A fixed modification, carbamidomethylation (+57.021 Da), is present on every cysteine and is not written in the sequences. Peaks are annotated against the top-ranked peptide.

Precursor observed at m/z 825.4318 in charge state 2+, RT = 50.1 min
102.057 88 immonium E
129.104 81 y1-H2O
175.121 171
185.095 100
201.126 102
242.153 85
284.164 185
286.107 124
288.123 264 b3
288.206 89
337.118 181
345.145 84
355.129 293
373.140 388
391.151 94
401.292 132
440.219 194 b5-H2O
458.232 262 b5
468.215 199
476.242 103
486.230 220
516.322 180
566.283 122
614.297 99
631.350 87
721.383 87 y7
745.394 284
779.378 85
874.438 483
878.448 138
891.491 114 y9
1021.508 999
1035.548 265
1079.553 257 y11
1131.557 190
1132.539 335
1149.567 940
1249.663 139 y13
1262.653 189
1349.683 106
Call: TADIGIGMGITGTEVSK
Estimated confidence: 90%
Elemental formula: C69H120N18O26S; Error: +9.0 ppm; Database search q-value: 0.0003; Order taken from the database: T1-D3, G7-M8, G9-I10, T11-K17

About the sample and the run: Conditions of this sample: material: bacterial cells; medium: meat simulation medium; time: exponential growth phase. Proteins were cut into peptides with trypsin. Fragmentation was carried out by HCD, with Q Exactive HF-X as the instrument.